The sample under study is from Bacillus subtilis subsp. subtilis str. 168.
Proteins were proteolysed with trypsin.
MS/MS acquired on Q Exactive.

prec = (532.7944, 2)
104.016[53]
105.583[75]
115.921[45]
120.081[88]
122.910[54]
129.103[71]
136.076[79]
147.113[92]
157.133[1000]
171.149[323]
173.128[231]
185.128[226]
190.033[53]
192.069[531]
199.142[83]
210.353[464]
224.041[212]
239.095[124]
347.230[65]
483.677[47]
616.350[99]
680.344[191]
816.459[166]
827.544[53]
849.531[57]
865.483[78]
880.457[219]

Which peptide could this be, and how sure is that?
ALSIWM(+15.99)SLK (confidence 98%)

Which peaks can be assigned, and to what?
  129.103 y1-H2O
  147.113 y1
  157.133 a2
  185.128 b2
  347.230 y3
  680.344 y5
  816.459 y7-CH4SO
  880.457 y7

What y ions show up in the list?
y1, y3, y5 and y7.

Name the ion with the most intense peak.
Peak m/z 157.133 -> a2: the first 2 residues (AL), charge 1+, minus CO.